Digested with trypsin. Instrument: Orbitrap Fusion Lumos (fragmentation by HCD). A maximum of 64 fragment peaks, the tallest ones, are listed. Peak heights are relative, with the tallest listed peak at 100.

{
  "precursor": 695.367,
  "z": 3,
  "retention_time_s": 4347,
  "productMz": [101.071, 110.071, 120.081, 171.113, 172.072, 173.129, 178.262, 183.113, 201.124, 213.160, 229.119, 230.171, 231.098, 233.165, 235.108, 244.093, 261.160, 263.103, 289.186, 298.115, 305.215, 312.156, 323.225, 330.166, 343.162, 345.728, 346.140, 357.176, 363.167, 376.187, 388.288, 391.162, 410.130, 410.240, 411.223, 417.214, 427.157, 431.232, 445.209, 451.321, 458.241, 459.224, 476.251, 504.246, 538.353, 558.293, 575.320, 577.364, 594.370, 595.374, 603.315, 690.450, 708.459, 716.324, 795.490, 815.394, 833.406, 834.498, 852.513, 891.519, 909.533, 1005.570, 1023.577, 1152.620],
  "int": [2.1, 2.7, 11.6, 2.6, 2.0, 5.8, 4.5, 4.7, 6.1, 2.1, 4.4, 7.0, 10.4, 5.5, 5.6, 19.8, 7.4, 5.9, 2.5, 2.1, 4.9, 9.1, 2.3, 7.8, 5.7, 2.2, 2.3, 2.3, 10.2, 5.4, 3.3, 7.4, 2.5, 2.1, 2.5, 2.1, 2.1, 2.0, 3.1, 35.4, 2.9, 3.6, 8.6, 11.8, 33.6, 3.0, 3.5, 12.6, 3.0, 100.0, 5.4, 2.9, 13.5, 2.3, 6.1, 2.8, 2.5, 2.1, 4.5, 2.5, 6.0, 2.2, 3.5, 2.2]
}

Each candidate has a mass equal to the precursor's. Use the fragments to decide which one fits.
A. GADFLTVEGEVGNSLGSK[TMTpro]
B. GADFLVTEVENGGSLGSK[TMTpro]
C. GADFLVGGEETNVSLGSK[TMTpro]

The answer is B. The matched b and y ions number 10 for A, 14 for B and 9 for C.

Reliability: 99%
Peak labels:
* 595.37 = y3
* 451.32 = y1
* 538.35 = y2
* 244.09 = b3
* 708.46 = y4
* 577.36 = y3-H2O
* 504.25 = b5
* 120.08 = imm(F)
* 231.10 = internal TE
* 363.17 = a4
* 312.16 = internal VTE-H2O
* 476.25 = a5
* 330.17 = internal VTE
* 391.16 = b4
* 261.16 = internal FL
* 201.12 = internal VT
* 795.49 = y5
* 909.53 = y7
* 263.10 = internal DF
* 173.13 = internal VT-CO
* 343.16 = internal VEN
* 235.11 = internal DF-CO
* 233.17 = internal FL-CO
* 376.19 = internal DFL
* 603.32 = b6
* 305.22 = intact tag
* 183.11 = internal VT-H2O
* 852.51 = y6
* 229.12 = internal EV
* 1023.58 = y8
* 575.32 = a6
* 690.45 = y4-H2O
* 815.39 = b8-H2O
* 171.11 = internal LG
* 833.41 = b8
* 891.52 = y7-H2O
* 289.19 = y3-H2O^2+
* 345.73 = y4-H2O^2+
* 1005.57 = y8-H2O
* 1152.62 = y9
* 101.07 = a2
* 213.16 = internal LV
* 834.50 = y6-H2O
* 172.07 = internal NG